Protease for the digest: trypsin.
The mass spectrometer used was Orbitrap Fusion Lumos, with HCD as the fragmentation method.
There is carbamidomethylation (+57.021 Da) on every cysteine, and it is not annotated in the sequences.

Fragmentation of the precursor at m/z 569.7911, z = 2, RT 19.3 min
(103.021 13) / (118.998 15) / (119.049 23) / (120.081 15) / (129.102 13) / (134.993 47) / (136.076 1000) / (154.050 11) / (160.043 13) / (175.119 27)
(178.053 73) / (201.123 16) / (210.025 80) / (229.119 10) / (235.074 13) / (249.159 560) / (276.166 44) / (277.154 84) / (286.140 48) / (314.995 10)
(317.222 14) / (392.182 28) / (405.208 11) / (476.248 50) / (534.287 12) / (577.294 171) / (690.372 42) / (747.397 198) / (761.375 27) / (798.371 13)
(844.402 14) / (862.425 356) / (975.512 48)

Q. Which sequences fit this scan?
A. {"YLDGLTAERT": "near certain, 99%"}

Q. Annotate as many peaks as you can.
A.
276.166 y2
405.208 y3
476.248 y4
577.294 y5
690.372 y6
747.397 y7
862.425 y8
975.512 y9
277.154 b2
392.182 b3
249.159 a2
201.123 LD-CO internal
229.119 LD internal
286.140 LDG internal
136.076 Imm-Y